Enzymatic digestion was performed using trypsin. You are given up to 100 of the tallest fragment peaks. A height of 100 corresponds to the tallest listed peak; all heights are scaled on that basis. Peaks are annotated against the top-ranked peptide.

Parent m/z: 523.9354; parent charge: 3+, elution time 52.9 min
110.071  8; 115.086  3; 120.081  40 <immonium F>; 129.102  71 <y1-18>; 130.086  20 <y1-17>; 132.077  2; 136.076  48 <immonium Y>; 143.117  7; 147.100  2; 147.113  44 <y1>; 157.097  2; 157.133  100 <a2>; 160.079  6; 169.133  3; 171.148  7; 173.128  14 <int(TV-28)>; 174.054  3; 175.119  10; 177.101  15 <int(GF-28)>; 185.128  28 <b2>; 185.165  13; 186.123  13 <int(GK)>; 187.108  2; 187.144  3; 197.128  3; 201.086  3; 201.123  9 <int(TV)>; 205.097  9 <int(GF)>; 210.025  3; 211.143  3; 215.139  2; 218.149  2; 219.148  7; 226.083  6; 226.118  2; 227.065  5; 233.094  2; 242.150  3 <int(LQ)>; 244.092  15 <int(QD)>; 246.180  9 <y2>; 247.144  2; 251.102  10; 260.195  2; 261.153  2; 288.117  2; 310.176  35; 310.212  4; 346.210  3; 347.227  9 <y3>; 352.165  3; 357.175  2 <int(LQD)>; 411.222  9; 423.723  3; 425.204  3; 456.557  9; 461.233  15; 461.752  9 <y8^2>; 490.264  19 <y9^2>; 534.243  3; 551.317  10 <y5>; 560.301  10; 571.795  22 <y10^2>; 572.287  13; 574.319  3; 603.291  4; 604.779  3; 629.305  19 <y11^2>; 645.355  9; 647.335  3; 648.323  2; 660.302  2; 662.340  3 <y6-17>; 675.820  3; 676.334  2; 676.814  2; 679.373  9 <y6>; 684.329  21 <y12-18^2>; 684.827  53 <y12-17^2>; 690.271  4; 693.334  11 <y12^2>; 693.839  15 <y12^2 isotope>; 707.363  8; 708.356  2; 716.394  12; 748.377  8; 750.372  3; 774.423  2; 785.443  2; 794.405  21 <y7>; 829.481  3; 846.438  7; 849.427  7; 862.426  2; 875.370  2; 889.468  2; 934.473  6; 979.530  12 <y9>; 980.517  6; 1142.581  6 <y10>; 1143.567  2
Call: ALQDYGKDQGFTVK
ID confidence: 0.99
Mods: none
Monoisotopic mass: 1568.7835 Da
Precursor mass error: +0.6 ppm
Bonds covered: 11 of 13
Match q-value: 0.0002
Stretches of unproven order: A1-L2, G10-F11